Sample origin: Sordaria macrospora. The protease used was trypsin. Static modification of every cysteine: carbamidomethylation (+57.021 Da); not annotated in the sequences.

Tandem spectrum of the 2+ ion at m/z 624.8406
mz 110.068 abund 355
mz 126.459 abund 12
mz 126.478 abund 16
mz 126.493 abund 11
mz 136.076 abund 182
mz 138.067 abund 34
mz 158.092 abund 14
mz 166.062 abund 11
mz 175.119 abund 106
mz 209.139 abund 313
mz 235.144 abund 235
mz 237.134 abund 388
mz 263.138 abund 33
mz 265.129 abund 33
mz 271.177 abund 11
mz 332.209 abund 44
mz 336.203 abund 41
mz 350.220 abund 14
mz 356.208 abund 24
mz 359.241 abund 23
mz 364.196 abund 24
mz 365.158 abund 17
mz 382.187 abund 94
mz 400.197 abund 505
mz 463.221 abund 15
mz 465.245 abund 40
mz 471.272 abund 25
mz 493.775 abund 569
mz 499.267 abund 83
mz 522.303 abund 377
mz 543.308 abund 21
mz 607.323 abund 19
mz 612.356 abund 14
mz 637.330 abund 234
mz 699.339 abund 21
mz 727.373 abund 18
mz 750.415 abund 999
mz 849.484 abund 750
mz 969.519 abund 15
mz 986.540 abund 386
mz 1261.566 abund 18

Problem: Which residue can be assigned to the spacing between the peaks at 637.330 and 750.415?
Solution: The step is 113.085; leucine or isoleucine (L/I) has residue mass 113.084 and matches it.

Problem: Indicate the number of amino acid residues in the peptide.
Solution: The peptide is 10 residues long.

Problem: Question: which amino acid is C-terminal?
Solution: Residue: arginine (R).

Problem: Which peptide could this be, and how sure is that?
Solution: YVHVLDYALR
Probability correct: 99%

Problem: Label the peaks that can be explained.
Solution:
mz,ion
136.076,Imm-Y
158.092,y1-NH3
175.119,y1
209.139,internal-VH-CO
235.144,a2
237.134,internal-VH
263.138,b2
271.177,y2-NH3
336.203,internal-VHV
350.220,internal-HVL
359.241,y3
364.196,b6++
382.187,b3-H2O
400.197,b3
463.221,internal-LDYA
465.245,internal-HVLD
471.272,a4
493.775,y8++
499.267,b4
522.303,y4
543.308,y9++
612.356,b5
637.330,y5
727.373,b6
750.415,y6
849.484,y7
969.519,y8-NH3
986.540,y8